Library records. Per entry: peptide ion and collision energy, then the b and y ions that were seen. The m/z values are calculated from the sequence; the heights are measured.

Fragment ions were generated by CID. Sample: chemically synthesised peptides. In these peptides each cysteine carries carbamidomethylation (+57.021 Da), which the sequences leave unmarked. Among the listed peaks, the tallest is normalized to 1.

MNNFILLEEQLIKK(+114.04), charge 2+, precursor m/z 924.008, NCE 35
261.156 0.08 (y1)
360.134 0.07 (b3)
389.251 0.70 (y2)
502.335 0.28 (y3)
507.202 0.16 (b4)
557.827 0.09 (y8(2+))
614.369 0.02 (y9(2+))
615.419 0.18 (y4)
620.286 0.16 (b5)
670.911 0.05 (y10(2+))
733.370 0.12 (b6)
743.477 0.16 (y5)
744.445 0.08 (y11(2+))
793.934 0.02 (b13(2+))
801.467 0.18 (y12(2+))
846.454 0.12 (b7)
858.488 0.10 (y13(2+))
872.520 0.47 (y6)
975.497 0.09 (b8)
1001.563 0.81 (y7)
1104.539 0.10 (b9)
1114.647 0.81 (y8)
1227.731 1.00 (y9)
1232.598 0.11 (b10)
1340.815 0.36 (y10)
1345.682 0.33 (b11)
1458.766 0.42 (b12)
1487.883 0.08 (y11)
1586.861 0.06 (b13)
1601.926 0.01 (y12)

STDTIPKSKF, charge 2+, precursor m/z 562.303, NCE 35
189.087 0.03 (b2)
294.181 0.02 (y2)
304.114 0.04 (b3)
381.213 0.05 (y3)
405.162 0.14 (b4)
410.750 0.04 (y7(2+))
415.716 0.01 (b8(2+))
468.263 0.23 (y8(2+))
479.764 0.14 (b9(2+))
509.308 0.05 (y4)
518.246 0.17 (b5)
518.787 0.07 (y9(2+))
606.361 1.00 (y5)
719.445 0.10 (y6)
820.493 0.10 (y7)
830.425 0.04 (b8)
935.520 0.12 (y8)
958.520 0.07 (b9)

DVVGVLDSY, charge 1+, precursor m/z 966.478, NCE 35
314.171 0.01 (b3)
371.193 0.13 (b4)
470.261 0.38 (b5)
497.224 0.05 (y4)
583.345 0.32 (b6)
596.293 0.04 (y5)
653.314 0.25 (y6)
698.372 0.33 (b7)
752.383 0.42 (y7)
785.404 1.00 (b8)

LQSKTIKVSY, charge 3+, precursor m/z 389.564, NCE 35
182.081 0.22 (y1)
229.142 0.03 (b4(2+))
242.150 0.33 (b2)
248.642 0.04 (y4(2+))
269.113 0.04 (y2)
279.666 0.03 (b5(2+))
305.184 0.06 (y5(2+))
329.182 0.06 (b3)
336.208 0.02 (b6(2+))
355.708 0.10 (y6(2+))
368.182 0.17 (y3)
419.755 0.02 (y7(2+))
449.790 0.04 (b8(2+))
457.277 0.13 (b4)
463.271 1.00 (y8(2+))
493.306 0.20 (b9(2+))
496.277 0.25 (y4)
527.301 0.44 (y9(2+))
558.325 0.03 (b5)
609.361 0.17 (y5)
710.408 0.08 (y6)

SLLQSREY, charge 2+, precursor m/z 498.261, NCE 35
182.081 0.19 (y1)
201.123 0.63 (b2)
311.124 0.09 (y2)
314.207 0.38 (b3)
341.661 0.02 (y5(2+))
343.203 0.01 (b6(2+))
398.203 1.00 (y6(2+))
407.725 0.19 (b7(2+))
442.266 0.25 (b4)
454.745 0.09 (y7(2+))
467.225 0.19 (y3)
529.298 0.07 (b5)
554.257 0.65 (y4)
682.315 0.83 (y5)
685.399 0.31 (b6)
795.400 0.94 (y6)
814.442 0.50 (b7)

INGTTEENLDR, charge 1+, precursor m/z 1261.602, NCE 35
517.273 0.45 (y4)
646.315 1.00 (y5)
745.336 0.03 (b7)
775.358 0.13 (y6)
859.379 0.14 (b8)
876.406 0.18 (y7)
972.463 0.23 (b9)
977.453 0.03 (y8)
1034.475 0.78 (y9)
1087.490 0.70 (b10)
1148.518 0.04 (y10)